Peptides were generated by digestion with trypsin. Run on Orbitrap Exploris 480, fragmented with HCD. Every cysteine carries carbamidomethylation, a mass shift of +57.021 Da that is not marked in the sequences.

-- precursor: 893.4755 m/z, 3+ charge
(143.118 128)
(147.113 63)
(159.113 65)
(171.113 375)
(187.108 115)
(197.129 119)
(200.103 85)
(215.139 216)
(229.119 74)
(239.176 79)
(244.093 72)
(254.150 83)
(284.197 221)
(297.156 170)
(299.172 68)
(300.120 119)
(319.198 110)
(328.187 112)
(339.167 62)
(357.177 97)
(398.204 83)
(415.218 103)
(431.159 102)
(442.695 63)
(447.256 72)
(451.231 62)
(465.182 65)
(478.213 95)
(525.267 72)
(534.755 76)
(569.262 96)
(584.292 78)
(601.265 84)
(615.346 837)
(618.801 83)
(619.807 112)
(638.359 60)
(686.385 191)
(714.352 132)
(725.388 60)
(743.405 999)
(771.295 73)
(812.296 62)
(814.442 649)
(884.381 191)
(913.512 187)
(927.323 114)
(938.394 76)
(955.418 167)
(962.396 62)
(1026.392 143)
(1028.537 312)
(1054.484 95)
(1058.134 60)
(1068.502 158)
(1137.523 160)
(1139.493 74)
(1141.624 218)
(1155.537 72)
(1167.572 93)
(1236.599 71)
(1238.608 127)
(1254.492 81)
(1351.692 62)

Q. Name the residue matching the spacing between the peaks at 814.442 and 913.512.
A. The gap is 99.070, which matches valine (V), residue mass 99.068.

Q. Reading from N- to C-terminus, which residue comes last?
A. Lysine, written K.

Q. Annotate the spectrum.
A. y1 at 147.113, y3 at 319.198, y4 at 447.256, y6 at 615.346, y7 at 686.385, y8 at 743.405, y9 at 814.442, y10 at 913.512, y11 at 1028.537, y12 at 1141.624, b2 at 171.113, b3 at 284.197, b7 at 714.352, b10 at 1054.484, b11 at 1167.572, b12 at 1238.608, b13 at 1351.692, y6-H2O++ at 299.172, y8-H2O at 725.388, a2 at 143.118, internal-SV-CO at 159.113, internal-SV at 187.108, internal-AQ at 200.103, internal-LD at 229.119, internal-EN at 244.093, internal-PAQ at 297.156, internal-PSD at 300.120, internal-VLD at 328.187, internal-ENL-H2O at 339.167, internal-ENL at 357.177, internal-PAQT at 398.204, internal-SVLD at 415.218, internal-PSDM at 431.159, internal-PENLA at 525.267

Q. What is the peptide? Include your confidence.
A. AVIPSDMPENLALSVLDVAGAPAQTAK 0.99

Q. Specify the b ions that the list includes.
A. b2, b3, b7, b10, b11, b12 and b13.